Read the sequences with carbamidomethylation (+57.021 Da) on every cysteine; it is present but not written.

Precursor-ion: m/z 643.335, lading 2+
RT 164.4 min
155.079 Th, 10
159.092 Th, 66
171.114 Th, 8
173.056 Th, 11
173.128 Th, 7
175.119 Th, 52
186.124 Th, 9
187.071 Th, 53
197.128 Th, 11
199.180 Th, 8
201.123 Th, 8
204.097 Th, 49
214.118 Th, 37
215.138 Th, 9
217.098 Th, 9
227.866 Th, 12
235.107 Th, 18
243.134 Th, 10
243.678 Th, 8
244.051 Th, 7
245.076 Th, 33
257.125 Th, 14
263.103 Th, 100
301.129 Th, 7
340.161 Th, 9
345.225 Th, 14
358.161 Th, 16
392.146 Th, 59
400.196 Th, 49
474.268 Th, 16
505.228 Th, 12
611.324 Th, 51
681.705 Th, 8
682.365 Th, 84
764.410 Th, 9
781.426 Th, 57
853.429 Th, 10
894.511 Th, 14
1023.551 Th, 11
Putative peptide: FDELVAHEVAR (0.99)
Mods: none; Chemical formula: C57H88N16O18; Explained intensity: 59%; Cleavages seen: 8 of 10; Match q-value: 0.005; Source protein: Myotubularin-related protein 5 (Sbf1, Q6ZPE2); Position in protein: 442-452; Species: Mus musculus; Specificity: one end was not made by the enzyme; Stretches of unproven order: F1-D2, V9-A10
Interpreted peaks:
ion	m/z
y1	175.119
y3	345.225
y4	474.268
y5	611.324
y6	682.365
y7	781.426
y8	894.511
y9	1023.551
b2	263.103
b3	392.146
b4	505.228
y7-NH3	764.410
a2	235.107
int(VA)	171.114
int(EL-CO)	215.138
int(EL)	243.134
int(DE)	245.076
int(DEL)	358.161

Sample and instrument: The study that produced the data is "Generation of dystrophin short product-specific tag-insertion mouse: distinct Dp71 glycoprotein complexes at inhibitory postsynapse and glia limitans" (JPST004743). Species: Mus musculus. Enzyme used for proteolysis: trypsin. The peptide ions were fragmented by HCD; the mass spectrometer was Q Exactive.